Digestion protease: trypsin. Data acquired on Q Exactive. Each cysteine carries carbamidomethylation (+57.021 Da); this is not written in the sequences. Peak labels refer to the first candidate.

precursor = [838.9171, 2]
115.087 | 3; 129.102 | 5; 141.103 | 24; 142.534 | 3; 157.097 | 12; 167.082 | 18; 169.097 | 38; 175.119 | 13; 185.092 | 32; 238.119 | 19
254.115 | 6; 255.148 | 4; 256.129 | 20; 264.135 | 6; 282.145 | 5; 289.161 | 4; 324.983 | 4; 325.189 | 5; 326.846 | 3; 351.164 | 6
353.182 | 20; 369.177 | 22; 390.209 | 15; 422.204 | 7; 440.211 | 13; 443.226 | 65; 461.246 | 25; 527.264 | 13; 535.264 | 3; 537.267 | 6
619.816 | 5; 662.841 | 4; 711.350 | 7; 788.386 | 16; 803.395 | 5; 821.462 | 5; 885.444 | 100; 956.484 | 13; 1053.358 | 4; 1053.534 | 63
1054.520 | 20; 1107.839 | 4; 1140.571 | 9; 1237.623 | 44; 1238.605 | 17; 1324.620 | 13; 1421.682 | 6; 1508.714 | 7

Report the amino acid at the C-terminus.
Residue: arginine (R).

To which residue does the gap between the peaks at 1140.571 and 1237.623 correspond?
The match is proline (P): gap 97.052, residue mass 97.053.

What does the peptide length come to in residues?
Length: 18 residues.

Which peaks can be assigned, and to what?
[(141.103, "a2"), (157.097, "internal PS-CO"), (167.082, "internal PS-H2O"), (169.097, "b2"), (175.119, "y1"), (185.092, "internal PS"), (238.119, "b3-H2O"), (255.148, "y2-NH3"), (256.129, "b3"), (264.135, "internal PSP-H2O"), (282.145, "internal PSP"), (325.189, "a4"), (353.182, "b4"), (369.177, "internal PSPS"), (422.204, "b5-H2O"), (440.211, "b5"), (443.226, "y9++"), (527.264, "y11++"), (537.267, "b6"), (662.841, "y14++"), (711.350, "y15++"), (788.386, "y8"), (803.395, "y17++"), (885.444, "y9"), (956.484, "y10"), (1053.534, "y11"), (1140.571, "y12"), (1237.623, "y13"), (1421.682, "y15"), (1508.714, "y16")]

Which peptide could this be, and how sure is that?
APSPSPSPAPPSGSSTPR
Estimated probability: 99%